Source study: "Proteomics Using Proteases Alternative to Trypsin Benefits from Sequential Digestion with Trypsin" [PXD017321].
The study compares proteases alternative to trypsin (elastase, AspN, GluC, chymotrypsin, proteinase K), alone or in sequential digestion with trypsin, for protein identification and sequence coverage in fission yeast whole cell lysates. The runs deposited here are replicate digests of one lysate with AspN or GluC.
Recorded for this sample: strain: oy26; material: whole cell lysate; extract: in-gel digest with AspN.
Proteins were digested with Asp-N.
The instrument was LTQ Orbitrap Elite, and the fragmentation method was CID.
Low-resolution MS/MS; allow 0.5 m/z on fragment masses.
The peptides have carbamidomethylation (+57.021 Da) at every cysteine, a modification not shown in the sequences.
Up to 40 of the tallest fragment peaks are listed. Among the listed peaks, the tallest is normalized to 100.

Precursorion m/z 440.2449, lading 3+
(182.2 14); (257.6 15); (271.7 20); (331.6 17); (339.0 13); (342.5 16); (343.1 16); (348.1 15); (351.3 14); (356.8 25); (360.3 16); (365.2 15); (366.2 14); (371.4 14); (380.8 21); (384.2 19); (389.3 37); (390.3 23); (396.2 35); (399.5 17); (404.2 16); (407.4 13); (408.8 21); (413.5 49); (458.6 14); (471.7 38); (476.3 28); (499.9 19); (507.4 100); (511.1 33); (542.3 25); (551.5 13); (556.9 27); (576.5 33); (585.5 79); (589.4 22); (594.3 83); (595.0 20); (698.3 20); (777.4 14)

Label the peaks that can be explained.
y3 = 348.1 | y4 = 476.3 | y5 = 589.4 | y6^2 = 339.0 | y7 = 777.4 | y7^2 = 389.3 | b5 = 542.3 | b5^2 = 271.7 | b11^2 = 594.3 | b7-18^2 = 356.8 | b8-18^2 = 413.5 | b11-18^2 = 585.5

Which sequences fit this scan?
DKNLATSIKSEI, firm

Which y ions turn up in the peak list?
y3, y4, y5, y6 and y7.